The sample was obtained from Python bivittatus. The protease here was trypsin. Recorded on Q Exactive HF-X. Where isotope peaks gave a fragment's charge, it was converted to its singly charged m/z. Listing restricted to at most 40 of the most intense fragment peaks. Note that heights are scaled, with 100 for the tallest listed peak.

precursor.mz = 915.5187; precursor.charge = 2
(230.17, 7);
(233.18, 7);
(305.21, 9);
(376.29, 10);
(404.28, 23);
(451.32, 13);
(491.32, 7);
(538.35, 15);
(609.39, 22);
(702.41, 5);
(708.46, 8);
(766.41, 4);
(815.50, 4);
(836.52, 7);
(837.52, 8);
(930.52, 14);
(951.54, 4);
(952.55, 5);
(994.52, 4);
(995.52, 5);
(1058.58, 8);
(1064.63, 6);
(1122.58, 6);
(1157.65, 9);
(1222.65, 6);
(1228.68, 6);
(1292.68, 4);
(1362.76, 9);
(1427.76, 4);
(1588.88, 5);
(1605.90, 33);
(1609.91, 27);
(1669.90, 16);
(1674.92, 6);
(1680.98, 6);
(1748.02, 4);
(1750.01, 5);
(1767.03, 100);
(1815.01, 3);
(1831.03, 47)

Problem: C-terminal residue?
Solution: Residue: lysine (K).

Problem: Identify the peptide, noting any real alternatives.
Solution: (tmtpro)-VSM(ox)QLDQVASK(tmtpro) [99%]

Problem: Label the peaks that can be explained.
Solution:
404.28  b1
609.39  y3
538.35  y2
930.52  b6-CH4SO
451.32  y1
376.29  a1
1157.65  b8-CH4SO
305.21  whole tag
1362.76  y10-CH4SO
1058.58  b7-CH4SO
708.46  y4
491.32  b2
836.52  y5
1122.58  b7
1228.68  b9-CH4SO
1064.63  y7
952.55  y6+i
702.41  b4-CH4SO
951.54  y6
815.50  b5-CH4SO
766.41  b4
1292.68  b9
994.52  b6

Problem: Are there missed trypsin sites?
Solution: Zero.